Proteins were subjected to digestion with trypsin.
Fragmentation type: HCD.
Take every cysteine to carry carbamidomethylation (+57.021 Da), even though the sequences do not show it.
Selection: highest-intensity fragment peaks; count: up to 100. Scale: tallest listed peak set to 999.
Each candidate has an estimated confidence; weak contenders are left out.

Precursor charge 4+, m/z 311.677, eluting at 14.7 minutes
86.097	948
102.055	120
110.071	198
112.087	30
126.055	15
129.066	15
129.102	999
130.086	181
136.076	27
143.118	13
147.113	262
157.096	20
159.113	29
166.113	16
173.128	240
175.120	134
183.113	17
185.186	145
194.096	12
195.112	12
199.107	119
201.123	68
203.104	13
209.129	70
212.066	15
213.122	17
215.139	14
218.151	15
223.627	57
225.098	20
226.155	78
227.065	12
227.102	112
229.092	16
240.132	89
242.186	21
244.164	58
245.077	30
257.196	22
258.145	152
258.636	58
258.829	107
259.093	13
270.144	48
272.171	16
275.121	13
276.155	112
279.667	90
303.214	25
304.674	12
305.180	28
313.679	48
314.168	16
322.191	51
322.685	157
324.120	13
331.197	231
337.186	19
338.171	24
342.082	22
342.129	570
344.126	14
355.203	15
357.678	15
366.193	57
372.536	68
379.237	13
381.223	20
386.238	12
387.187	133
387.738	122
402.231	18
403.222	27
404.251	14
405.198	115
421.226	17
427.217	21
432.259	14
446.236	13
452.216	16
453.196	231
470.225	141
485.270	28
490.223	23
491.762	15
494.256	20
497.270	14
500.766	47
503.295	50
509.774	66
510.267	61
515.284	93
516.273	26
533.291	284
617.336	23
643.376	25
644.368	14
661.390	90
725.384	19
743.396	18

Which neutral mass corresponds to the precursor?
1242.679 Da, obtained as 4 × (m/z − 1.00728).

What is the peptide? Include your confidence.
KPEDIKKEEK - 99%

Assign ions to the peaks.
ion	m/z
Imm-L/I	86.10
Imm-E	102.06
y1-H2O	129.10
y1-NH3	130.09
y1	147.11
y3-H2O++	194.10
y3++	203.10
b2-NH3	209.13
b2	226.16
ED-H2O internal	227.07
b4-NH3++	227.10
IK internal	242.19
ED internal	245.08
KK internal	257.20
y2-H2O	258.15
y4-NH3++	258.64
y6+++	258.83
EE internal	259.09
y2	276.16
y5-H2O++	322.19
y5-NH3++	322.69
PED-H2O internal	324.12
y5++	331.20
b3-H2O	337.19
b3-NH3	338.17
PED internal	342.13
y9+++	372.54
KKE internal	386.24
y3-H2O	387.19
y6++	387.74
y3	405.20
b4-H2O	452.22
b4-NH3	453.20
b4	470.23
y8-H2O++	500.77
y8++	509.77
y4-H2O	515.28
y4	533.29
y5-H2O	643.38
y5	661.39